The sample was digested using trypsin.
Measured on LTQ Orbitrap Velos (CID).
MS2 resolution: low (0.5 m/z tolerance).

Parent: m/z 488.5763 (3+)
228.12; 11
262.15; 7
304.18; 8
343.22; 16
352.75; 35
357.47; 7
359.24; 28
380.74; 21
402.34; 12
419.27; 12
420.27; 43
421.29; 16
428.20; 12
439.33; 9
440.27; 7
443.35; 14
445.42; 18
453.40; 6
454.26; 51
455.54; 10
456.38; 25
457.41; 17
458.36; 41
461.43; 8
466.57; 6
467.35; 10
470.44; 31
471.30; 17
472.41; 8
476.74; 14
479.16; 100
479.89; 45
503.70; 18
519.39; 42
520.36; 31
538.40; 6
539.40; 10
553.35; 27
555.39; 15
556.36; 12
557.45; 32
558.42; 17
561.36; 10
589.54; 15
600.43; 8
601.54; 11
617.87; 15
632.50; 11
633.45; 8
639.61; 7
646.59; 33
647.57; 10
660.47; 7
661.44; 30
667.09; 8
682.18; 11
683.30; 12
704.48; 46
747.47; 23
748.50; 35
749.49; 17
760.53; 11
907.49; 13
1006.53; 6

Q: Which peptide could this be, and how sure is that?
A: TQTSNEVM(ox)VVSPR
Confidence: very strong, 99%

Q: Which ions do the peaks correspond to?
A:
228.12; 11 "none"
262.15; 7 "none"
304.18; 8 "none"
343.22; 16 "none"
352.75; 35 "y6²⁺"
357.47; 7 "none"
359.24; 28 "y3"
380.74; 21 "b7²⁺"
402.34; 12 "y7²⁺"
419.27; 12 "none"
420.27; 43 "none"
421.29; 16 "none"
428.20; 12 "none"
439.33; 9 "none"
440.27; 7 "none"
443.35; 14 "none"
445.42; 18 "b8-H2O²⁺"
453.40; 6 "none"
454.26; 51 "b8²⁺"
455.54; 10 "none"
456.38; 25 "none"
457.41; 17 "none"
458.36; 41 "y4"
461.43; 8 "none"
466.57; 6 "none"
467.35; 10 "none"
470.44; 31 "none"
471.30; 17 "none"
472.41; 8 "none"
476.74; 14 "none"
479.16; 100 "none"
479.89; 45 "none"
503.70; 18 "b9²⁺"
519.39; 42 "none"
520.36; 31 "none"
538.40; 6 "none"
539.40; 10 "y5-H2O"
553.35; 27 "b10²⁺"
555.39; 15 "none"
556.36; 12 "none"
557.45; 32 "y5"
558.42; 17 "none"
561.36; 10 "none"
589.54; 15 "none"
600.43; 8 "none"
601.54; 11 "none"
617.87; 15 "y11²⁺"
632.50; 11 "none"
633.45; 8 "none"
639.61; 7 "none"
646.59; 33 "none"
647.57; 10 "none"
660.47; 7 "none"
661.44; 30 "b6"
667.09; 8 "none"
682.18; 11 "y12²⁺"
683.30; 12 "none"
704.48; 46 "y6"
747.47; 23 "none"
748.50; 35 "none"
749.49; 17 "none"
760.53; 11 "b7"
907.49; 13 "b8"
1006.53; 6 "b9"

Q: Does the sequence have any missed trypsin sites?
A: Missed cleavages: none.